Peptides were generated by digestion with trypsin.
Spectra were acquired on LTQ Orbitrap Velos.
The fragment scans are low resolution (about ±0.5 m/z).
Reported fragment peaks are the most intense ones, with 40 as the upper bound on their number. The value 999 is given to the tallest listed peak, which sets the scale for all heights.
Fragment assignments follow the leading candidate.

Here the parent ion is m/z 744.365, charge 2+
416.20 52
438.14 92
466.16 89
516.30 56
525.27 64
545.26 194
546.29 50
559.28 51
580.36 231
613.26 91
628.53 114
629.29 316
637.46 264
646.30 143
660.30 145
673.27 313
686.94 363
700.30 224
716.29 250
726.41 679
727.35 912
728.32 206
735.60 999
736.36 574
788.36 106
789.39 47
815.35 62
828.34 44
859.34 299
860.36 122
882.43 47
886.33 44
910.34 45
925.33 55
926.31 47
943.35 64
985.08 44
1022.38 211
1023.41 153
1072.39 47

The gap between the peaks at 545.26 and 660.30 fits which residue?
That is a gap of 115.04, so it matches aspartate (D) (residue mass 115.03).

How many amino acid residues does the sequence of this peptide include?
Residues: 13.

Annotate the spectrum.
416.20 [y4], 545.26 [y5], 660.30 [y6], 788.36 [y7], 859.34 [y8], 1022.38 [y9], 580.36 [y10^2], 637.46 [y11^2], 686.94 [y12^2], 466.16 [b4], 629.29 [b5], 700.30 [b6], 828.34 [b7], 943.35 [b8], 1072.39 [b9], 925.33 [b8-H2O], 438.14 [a4], 735.60 [parent-H2O^2], 546.29 [y5 13C], 789.39 [y7 13C], 860.36 [y8 13C], 1023.41 [y9 13C]

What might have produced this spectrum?
DVNHYAKDEVAAR (0.99)

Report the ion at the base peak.
m/z 735.60 is due to parent-H2O^2, that is, the whole peptide after loss of water.